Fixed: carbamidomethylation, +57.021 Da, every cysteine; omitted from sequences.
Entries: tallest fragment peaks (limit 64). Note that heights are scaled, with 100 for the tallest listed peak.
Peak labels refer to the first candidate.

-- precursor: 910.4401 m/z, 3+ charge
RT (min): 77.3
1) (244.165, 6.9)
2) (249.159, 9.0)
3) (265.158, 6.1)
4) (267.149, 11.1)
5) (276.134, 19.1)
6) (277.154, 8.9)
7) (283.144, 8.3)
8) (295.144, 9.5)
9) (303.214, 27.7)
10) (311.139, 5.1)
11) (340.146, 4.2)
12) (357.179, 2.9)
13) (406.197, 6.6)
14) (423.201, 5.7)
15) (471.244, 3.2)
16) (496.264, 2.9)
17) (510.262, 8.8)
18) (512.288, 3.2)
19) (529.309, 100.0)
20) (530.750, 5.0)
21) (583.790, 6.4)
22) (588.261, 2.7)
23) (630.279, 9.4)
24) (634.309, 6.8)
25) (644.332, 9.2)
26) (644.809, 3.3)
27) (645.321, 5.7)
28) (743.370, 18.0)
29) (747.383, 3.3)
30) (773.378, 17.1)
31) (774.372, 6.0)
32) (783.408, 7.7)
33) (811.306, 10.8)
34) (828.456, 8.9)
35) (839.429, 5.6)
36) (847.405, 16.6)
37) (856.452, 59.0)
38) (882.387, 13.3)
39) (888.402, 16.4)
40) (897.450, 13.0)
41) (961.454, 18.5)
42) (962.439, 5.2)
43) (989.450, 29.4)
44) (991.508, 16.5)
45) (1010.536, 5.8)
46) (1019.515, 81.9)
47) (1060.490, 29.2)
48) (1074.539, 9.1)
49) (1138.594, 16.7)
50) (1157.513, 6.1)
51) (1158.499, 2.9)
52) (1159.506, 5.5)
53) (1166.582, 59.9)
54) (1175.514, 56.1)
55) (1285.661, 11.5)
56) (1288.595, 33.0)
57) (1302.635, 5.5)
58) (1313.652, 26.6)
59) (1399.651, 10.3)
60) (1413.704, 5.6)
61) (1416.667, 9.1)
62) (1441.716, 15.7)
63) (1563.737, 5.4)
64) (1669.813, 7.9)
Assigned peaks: 303.214 is y_2; 529.309 is y_4; 265.158 is y_4^2; 644.332 is y_5; 773.378 is y_6; 888.402 is y_7; 989.450 is y_8; 1060.490 is y_9; 530.750 is y_9^2; 1175.514 is y_10; 588.261 is y_10^2; 1288.595 is y_11; 644.809 is y_11^2; 1416.667 is y_12; 1563.737 is y_13; 630.279 is b_5; 743.370 is b_6; 856.452 is b_7; 1019.515 is b_8; 510.262 is b_8^2; 1166.582 is b_9; 583.790 is b_9^2; 1313.652 is b_10; 1441.716 is b_11; 1669.813 is b_13; 512.288 is y_4-NH3; 1157.513 is y_10-H2O; 1158.499 is y_10-NH3; 1399.651 is y_12-NH3; 839.429 is b_7-NH3; 828.456 is a_7; 1138.594 is a_9; 1285.661 is a_10; 249.159 is internal-LY-CO; 267.149 is internal-FF-CO; 276.134 is internal-FQ; 277.154 is internal-LY; 283.144 is internal-YF-CO; 295.144 is internal-FF; 311.139 is internal-YF; 357.179 is internal-QLD; 423.201 is internal-FFQ
Proposed peptides:
* NTREELLYFFQLDATDEDPQ[Deamidated]KR - 95%
Modifications: deamidation on Q20 | Elemental formula: C120H181N31O42 | Calculated mass: 2728.2980 Da | Precursor error: +0.2 ppm | Bond coverage: 15 of 21 | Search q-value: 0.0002 | Source protein: Uncharacterized protein (DPMN_060057, A0A9D4HFI7) | Residues: 178-199 | Observed mass: 2728.298 Da | Residues whose order the peaks leave open: N1-E5, P19-Q20, K21-R22

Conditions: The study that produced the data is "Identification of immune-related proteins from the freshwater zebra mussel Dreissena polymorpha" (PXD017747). The sample was prepared from Dreissena polymorpha. Protein cleavage by trypsin. These spectra were measured on Q Exactive HF.